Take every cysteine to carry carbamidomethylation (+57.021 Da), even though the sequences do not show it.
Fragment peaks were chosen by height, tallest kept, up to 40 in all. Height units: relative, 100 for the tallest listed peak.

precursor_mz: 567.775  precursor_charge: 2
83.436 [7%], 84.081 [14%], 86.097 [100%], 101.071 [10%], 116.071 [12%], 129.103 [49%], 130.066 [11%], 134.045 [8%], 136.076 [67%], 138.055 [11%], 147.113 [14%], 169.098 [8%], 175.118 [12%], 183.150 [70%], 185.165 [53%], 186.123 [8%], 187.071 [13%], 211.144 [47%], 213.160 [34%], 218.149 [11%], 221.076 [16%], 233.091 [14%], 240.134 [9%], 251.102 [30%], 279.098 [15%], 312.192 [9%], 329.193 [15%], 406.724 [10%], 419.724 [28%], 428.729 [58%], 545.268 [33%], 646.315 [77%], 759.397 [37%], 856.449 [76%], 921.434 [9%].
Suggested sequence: YDPLTSEGPR
Confidence in the match: very high, 99%
Modified residues: none
Chemical formula: C49H75N13O18
Calculated monoisotopic mass: 1133.5353 Da
Explained intensity: 69%
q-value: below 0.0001
Protein match: TonB1 protein (tonB1, A0A0H3C912)
Residues whose order the peaks leave open: Y1-D2, S6-E7, G8-P9
Marked peaks: imm. L/I 86.097 | y6 646.315 | y8 856.449 | int PL-CO 183.150 | imm. Y 136.076 | y8 2+ 428.729 | int PL 211.144 | y7 759.397 | y5 545.268 | a2 251.102 | y8-H2O 2+ 419.724 | y3 329.193 | b2 279.098 | int EG 187.071 | y1 175.118 | int PLT 312.192

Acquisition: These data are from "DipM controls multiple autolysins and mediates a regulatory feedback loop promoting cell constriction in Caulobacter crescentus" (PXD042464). The biological source of the sample is Caulobacter vibrioides. Experimental condition: strain: NA1000 derivative; material: cells; extract: anti-FLAG co-immunoprecipitation after formaldehyde crosslinking. Proteins were cut into peptides with trypsin. How were the spectra acquired? On Q Exactive Plus, using HCD.